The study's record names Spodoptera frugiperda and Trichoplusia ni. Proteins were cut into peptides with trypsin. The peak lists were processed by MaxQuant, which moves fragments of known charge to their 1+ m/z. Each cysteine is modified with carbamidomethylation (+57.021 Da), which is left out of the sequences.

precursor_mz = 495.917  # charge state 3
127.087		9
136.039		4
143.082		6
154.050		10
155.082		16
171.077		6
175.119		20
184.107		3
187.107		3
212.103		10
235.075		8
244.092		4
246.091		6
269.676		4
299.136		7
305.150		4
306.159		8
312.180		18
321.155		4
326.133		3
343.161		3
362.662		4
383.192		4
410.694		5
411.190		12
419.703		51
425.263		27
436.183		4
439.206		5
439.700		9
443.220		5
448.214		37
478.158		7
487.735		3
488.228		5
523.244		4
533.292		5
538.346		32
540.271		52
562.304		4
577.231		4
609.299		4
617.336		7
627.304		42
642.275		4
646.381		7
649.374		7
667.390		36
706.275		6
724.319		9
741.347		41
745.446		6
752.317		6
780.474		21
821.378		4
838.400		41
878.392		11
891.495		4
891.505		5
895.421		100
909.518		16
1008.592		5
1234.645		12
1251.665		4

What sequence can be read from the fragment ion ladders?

The precursor sits at m/z 495.917 with charge 3+, so the neutral mass is 1484.729 Da.

Take water plus a proton (19.018) as the start and read the y series from the C-terminus:
y1 175.119: +156.101 = R
y2 312.180: +137.061 = H
y3 425.263: +113.083 = L/I
y4 538.346: +113.083 = L/I
y5 667.390: +129.044 = E
y6 780.474: +113.084 = L/I
y7 909.518: +129.044 = E
y8 1008.592: +99.074 = V
y10 1251.665: +243.073 = a mass that would fit D + Q, or E + N
MH+ minus the last y ion: 234.07 = a mass that would fit M(+15.99) + S

b-ion series, N-terminus onward, starting at 1.007 (a proton):
b2 235.075: +234.068 = a mass that would fit M(+15.99) + S
b4 478.158: +243.083 = a mass that would fit D + Q, or E + N, or G + W
b5 577.231: +99.073 = V
b6 706.275: +129.044 = E

What the steps support is <234.068><243.083>VELELLHR; they leave the rest open. L stands for leucine or isoleucine, which have the same mass.

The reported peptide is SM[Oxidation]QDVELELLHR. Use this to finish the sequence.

SM[Oxidation] weighs 234.067, for the gap of 234.068.
QD weighs 243.086, for the gap of 243.083.
The peptide's calculated mass is 1484.729 Da.

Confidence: 0.99
Peak identities: 175.119 = y1, 312.180 = y2, 425.263 = y3, 538.346 = y4, 269.676 = y4^2+, 667.390 = y5, 780.474 = y6, 909.518 = y7, 1008.592 = y8, 562.304 = y9^2+, 1251.665 = y10, 235.075 = b2, 478.158 = b4, 577.231 = b5, 706.275 = b6, 649.374 = y5-H2O, 891.505 = y7-H2O, 1234.645 = y10-NH3, 617.336 = y10-H2O^2+, 171.077 = b2-CH4SO, 299.136 = b3-CH4SO, 642.275 = b6-CH4SO, 343.161 = internal QDV